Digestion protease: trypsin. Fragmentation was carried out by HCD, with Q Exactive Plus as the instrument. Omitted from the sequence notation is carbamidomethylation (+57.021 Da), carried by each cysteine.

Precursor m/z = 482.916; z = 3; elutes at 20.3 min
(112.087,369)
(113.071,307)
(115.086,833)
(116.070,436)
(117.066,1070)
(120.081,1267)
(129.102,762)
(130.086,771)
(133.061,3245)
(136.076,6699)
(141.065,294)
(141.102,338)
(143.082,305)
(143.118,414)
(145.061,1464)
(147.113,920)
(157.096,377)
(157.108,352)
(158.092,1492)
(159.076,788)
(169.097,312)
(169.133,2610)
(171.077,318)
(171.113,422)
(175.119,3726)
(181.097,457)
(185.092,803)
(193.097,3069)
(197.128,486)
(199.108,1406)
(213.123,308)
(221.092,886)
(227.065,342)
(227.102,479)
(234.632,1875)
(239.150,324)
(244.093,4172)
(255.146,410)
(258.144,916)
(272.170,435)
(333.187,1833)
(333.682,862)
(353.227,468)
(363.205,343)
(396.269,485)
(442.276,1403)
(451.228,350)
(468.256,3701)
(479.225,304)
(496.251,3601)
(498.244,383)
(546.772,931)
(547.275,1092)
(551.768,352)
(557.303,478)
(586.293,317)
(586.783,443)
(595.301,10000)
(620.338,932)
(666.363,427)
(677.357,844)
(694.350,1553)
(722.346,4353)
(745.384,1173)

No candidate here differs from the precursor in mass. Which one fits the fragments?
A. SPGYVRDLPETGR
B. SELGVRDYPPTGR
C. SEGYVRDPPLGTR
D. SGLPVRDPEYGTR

D
The b and y ion matches total 3 for A, 2 for B, 4 for C and 10 for D.

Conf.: high
Interpreted peaks: Imm-R-NH3 = 112.087; a2 = 117.066; Imm-Y = 136.076; int GT-H2O = 141.065; int GL-CO = 143.118; b2 = 145.061; y1-H2O = 157.108; y1-NH3 = 158.092; int GT = 159.076; int PV-CO = 169.133; int GL = 171.113; y1 = 175.119; int YG-CO = 193.097; int PV = 197.128; int PE-CO = 199.108; int YG = 221.092; int PE = 227.102; b3 = 258.144; y3 = 333.187; int PVR = 353.227; b7++ = 363.205; int PVRD = 468.256; y4-NH3 = 479.225; y4 = 496.251; y9++ = 546.772; y9++ M+1 = 547.275; b11++ = 586.293; y10-NH3++ = 586.783; y10++ = 595.301; int PVRDPE = 694.350; y6 = 722.346